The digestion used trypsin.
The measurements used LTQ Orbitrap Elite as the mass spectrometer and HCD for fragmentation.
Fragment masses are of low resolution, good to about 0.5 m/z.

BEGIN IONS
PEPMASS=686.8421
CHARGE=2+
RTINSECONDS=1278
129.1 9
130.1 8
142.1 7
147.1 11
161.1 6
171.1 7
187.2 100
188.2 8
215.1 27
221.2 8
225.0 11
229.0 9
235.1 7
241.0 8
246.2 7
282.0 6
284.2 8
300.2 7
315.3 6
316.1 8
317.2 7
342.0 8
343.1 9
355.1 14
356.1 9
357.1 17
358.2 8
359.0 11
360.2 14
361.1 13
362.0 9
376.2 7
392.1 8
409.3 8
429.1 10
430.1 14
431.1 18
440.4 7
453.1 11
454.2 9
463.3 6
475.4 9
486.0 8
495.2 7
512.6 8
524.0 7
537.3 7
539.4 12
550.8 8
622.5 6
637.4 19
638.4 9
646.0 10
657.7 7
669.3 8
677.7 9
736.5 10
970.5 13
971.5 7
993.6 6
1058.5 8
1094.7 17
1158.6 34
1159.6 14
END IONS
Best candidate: TITSSM(ox)VNNYVK
Assignment confidence: firm
Modified residues: oxidation on M6
Theoretical neutral mass: 1371.6704 Da
Share of listed intensity explained: 39%
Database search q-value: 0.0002
Source protein: DUF1836 domain-containing protein (Ccel_3211, B8I0U5)
Protein positions: 61-72
Taxon: Ruminiclostridium cellulolyticum
Neutral mass: 1371.670 Da
Order not fixed by the main ion series: T1-I2, S5-N9
Peak annotations: 147.1 (y_1) | 246.2 (y_2) | 409.3 (y_3) | 970.5 (y_8) | 486.0 (y_8++) | 1158.6 (y_10) | 215.1 (b_2) | 316.1 (b_3) | 129.1 (y_1-H2O) | 187.2 (a_2) | 637.4 (y_5 or b_6) | 736.5 (y_6 or b_7) | 677.7 (prec-H2O++) | 971.5 (y_8 M+1) | 1159.6 (y_10 M+1)